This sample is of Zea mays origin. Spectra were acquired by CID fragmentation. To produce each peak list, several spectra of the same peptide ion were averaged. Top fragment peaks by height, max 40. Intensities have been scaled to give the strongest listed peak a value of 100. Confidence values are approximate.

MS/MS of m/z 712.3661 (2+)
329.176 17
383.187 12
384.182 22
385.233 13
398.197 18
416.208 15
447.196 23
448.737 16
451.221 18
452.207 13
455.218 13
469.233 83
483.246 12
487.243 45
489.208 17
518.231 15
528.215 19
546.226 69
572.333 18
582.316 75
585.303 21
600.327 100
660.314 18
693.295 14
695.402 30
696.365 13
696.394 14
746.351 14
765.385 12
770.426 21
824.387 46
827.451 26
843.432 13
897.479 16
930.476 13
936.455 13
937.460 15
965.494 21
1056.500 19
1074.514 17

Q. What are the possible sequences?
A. SIQSALIGGSC(cam)LAF
Certainty: 99%

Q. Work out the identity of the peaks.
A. 600.33 is b(6), 469.23 is b(5)-H2O, 582.32 is b(6)-H2O, 824.39 is y(8), 487.24 is b(5), 695.40 is b(7)-H2O, 827.45 is b(9), 770.43 is b(8), 1056.50 is b(11)-H2O, 572.33 is a(6), 398.20 is b(4)-H2O, 329.18 is b(3), 1074.51 is b(11), 937.46 is y(9), 416.21 is b(4), 696.39 is b(7)-H2O+i, 693.30 is y(7)-H2O, 385.23 is int. SALI

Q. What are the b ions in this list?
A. b3, b4, b5, b6, b8, b9 and b11.

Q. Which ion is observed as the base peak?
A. The annotation at m/z 600.327 is b(6), which stands for the first 6 residues (SIQSAL), charge 1+.

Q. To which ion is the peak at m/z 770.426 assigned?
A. mz=770.426; ion=b(8); description=the first 8 residues (SIQSALIG), charge 1+